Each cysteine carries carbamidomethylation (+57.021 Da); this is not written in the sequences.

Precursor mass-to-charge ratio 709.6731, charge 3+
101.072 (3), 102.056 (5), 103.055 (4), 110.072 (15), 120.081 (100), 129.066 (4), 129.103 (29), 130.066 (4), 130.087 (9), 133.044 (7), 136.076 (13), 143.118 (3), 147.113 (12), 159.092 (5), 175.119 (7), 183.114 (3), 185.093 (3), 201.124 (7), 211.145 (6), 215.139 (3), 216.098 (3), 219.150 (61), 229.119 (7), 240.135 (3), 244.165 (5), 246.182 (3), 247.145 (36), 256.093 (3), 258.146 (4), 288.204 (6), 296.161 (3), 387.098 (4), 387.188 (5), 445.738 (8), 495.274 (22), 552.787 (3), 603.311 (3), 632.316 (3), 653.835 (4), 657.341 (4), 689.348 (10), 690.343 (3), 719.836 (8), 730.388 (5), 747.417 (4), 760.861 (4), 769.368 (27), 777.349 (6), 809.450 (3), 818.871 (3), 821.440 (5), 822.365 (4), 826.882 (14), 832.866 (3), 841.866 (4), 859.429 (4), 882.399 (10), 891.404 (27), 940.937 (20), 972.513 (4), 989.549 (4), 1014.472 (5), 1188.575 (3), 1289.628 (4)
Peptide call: VFVEDCATTDLESTRREV
ID confidence: 0.99
Formula: C88H143N25O34S | Monoisotopic mass: 2125.9950 Da | Precursor mass error: +1.2 ppm | Explained intensity: 60% | Protein's organism: Homo sapiens
Fragment assignments:
Imm-F: 120.081
a2: 219.150
b2: 247.145
y15++: 891.404
y13++: 769.368
y8++: 495.274
y14++: 826.882
y15-H2O++: 882.399
y12++: 689.348
Imm-C(cam): 133.044
y2-H2O: 229.119
y6-NH3: 730.388
Imm-E: 102.056
y17++: 1014.472
y6: 747.417
y7-NH3: 859.429
y8-NH3: 972.513
y11++: 653.835
y8: 989.549
y13-NH3++: 760.861
y11-NH3: 1289.628
y10++: 603.311
y9++: 552.787

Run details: The sample material stems from Homo sapiens. Sample conditions: material: peripheral blood mononuclear cells; treatment: inflammatory stimulation; extract: cytoplasmic protein fraction; method: Q Exactive, shotgun LC-MS/MS. Tandem mass spectra were obtained by HCD.